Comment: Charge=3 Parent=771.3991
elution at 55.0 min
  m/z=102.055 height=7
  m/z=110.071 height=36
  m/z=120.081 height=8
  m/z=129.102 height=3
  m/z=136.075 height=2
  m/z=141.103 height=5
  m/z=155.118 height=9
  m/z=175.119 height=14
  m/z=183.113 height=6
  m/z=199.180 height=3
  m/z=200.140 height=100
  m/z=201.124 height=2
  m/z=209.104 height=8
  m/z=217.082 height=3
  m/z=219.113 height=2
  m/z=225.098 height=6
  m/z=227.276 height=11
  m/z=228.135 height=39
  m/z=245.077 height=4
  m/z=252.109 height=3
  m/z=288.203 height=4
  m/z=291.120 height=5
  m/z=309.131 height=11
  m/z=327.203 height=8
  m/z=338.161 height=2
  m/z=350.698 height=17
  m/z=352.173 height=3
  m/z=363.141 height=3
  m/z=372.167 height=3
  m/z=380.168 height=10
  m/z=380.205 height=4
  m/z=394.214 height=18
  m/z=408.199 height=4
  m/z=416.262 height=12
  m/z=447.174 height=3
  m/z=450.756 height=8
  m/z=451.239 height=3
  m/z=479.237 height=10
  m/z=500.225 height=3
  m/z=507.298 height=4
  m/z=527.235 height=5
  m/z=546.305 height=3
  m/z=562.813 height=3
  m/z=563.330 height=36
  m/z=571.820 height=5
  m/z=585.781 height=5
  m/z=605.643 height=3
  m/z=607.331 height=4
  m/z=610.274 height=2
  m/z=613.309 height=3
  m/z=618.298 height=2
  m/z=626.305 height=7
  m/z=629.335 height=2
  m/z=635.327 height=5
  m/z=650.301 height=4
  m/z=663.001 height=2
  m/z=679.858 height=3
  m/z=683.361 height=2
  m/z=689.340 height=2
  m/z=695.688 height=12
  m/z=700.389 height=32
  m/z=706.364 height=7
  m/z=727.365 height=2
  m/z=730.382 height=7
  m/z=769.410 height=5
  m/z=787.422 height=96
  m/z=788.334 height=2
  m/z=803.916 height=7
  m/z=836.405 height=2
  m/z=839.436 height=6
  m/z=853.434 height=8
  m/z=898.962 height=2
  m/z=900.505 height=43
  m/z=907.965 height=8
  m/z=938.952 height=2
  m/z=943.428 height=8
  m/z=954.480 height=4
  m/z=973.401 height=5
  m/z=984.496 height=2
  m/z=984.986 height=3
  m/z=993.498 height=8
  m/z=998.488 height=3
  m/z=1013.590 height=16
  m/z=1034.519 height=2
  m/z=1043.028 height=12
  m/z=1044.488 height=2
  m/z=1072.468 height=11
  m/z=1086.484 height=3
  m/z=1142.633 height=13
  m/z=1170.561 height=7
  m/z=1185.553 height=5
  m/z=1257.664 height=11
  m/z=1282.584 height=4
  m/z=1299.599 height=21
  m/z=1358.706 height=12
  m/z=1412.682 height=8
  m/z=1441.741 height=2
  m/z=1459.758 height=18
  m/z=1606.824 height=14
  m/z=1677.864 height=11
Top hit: NIVGNHAFTTDELISHFQLR
Match probability: 99%
Molecular formula: C103H158N30O31; Matched intensity: 86%; Bond coverage: 17 of 19; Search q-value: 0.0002
Peak assignments: [(175.12, "y1"), (288.20, "y2"), (416.26, "y3"), (563.33, "y4"), (700.39, "y5"), (350.70, "y5++"), (787.42, "y6"), (394.21, "y6++"), (900.51, "y7"), (450.76, "y7++"), (1013.59, "y8"), (507.30, "y8++"), (1142.63, "y9"), (571.82, "y9++"), (1257.66, "y10"), (629.34, "y10++"), (1358.71, "y11"), (679.86, "y11++"), (1459.76, "y12"), (730.38, "y12++"), (1606.82, "y13"), (803.92, "y13++"), (1677.86, "y14"), (839.44, "y14++"), (907.97, "y15++"), (993.50, "y17++"), (1043.03, "y18++"), (695.69, "y18+++"), (228.14, "b2"), (327.20, "b3"), (635.33, "b6"), (706.36, "b7"), (853.43, "b8"), (954.48, "b9"), (1170.56, "b11"), (585.78, "b11++"), (1299.60, "b12"), (650.30, "b12++"), (1412.68, "b13"), (546.31, "y4-NH3"), (683.36, "y5-NH3"), (769.41, "y6-H2O"), (562.81, "y9-H2O++"), (1441.74, "y12-H2O"), (898.96, "y15-H2O++"), (984.50, "y17-H2O++"), (984.99, "y17-NH3++"), (1034.52, "y18-NH3++"), (618.30, "b6-NH3"), (689.34, "b7-NH3"), (836.41, "b8-NH3"), (200.14, "a2"), (607.33, "a6"), (183.11, "IS-H2O internal"), (201.12, "IS internal"), (209.10, "HA internal"), (217.08, "TD internal"), (219.11, "AF internal"), (225.10, "SH internal"), (245.08, "DE internal"), (252.11, "NH internal"), (309.13, "GNH internal"), (372.17, "SHF internal"), (380.17, "GNHA internal"), (408.20, "VGNH internal"), (447.17, "TTDE internal"), (500.23, "SHFQ internal"), (102.06, "immonium E"), (110.07, "immonium H"), (120.08, "immonium F")]

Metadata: Protease: trypsin. Acquired with HCD fragmentation.